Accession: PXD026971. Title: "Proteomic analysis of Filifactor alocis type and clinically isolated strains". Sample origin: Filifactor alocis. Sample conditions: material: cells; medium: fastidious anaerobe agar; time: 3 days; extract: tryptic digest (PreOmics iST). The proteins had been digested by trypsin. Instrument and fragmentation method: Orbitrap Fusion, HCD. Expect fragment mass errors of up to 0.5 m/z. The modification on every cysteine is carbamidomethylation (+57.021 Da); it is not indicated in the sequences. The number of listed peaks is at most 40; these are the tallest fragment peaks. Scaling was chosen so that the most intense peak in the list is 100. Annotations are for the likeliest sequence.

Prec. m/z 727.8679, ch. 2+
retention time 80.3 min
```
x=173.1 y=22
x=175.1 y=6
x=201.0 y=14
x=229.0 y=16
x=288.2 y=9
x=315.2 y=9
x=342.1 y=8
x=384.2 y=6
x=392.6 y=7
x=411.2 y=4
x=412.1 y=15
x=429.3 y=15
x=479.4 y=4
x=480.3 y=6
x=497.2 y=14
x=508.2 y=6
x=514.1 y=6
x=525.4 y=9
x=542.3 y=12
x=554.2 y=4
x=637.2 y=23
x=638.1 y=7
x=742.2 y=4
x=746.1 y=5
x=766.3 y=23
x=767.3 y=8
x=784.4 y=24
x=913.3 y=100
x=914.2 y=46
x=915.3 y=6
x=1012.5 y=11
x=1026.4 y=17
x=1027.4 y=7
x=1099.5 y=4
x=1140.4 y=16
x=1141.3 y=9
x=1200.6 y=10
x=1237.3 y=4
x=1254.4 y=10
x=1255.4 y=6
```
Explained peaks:
175.1: y1
288.2: y2
637.2: y5
766.3: y6
913.3: y7
1026.4: y8
1140.4: y9
1254.4: y10
201.0: b2
315.2: b3
429.3: b4
542.3: b5
411.2: b4-H2O
412.1: b4-NH3
525.4: b5-NH3
173.1: a2
514.1: a5
638.1: y5 13C
767.3: y6 13C
914.2: y7 13C
1027.4: y8 13C
1141.3: y9 13C
1255.4: y10 13C
Likeliest peptide: SLNNIFEGYEIR
How sure: confident
Modified residues: none | Mass error: +0.8 ppm | Bonds covered: 8 of 11 | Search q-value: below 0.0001 | Source protein: SLH domain-containing protein (HMPREF0389_01571, D6GTY1) | Position in protein: 584-595 | Neutral mass: 1453.721 Da